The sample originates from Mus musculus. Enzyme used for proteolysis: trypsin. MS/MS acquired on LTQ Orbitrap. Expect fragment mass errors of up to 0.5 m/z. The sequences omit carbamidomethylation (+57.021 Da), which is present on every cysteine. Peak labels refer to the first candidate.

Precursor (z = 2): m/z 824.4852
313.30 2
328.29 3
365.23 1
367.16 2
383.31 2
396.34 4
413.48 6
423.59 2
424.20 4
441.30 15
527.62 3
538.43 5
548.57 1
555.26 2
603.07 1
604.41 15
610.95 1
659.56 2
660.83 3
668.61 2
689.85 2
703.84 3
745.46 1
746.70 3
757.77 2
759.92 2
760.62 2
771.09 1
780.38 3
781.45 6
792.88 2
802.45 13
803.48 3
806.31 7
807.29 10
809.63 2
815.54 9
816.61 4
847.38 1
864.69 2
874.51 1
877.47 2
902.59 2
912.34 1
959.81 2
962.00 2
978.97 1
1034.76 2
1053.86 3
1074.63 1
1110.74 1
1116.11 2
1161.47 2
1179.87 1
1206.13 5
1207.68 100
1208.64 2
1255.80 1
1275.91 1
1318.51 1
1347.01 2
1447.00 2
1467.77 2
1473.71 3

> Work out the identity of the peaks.
y7+: 746.70
y10+ +PPL: 1053.86
y10++: 527.62
y12+ +PG: 1207.68
y12++: 604.41
b4+: 328.29
b5+ +I: 441.30
b6+ +P: 538.43
b10+: 902.59
b16+: 1467.77
b5-NH3+: 424.20
a5+: 413.48
precursor-H2O++: 815.54
y12+ 13C: 1208.64

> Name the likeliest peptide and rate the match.
AGQAIPGPPLGPILGQR[+6.0201]
Assignment confidence: confident, 99%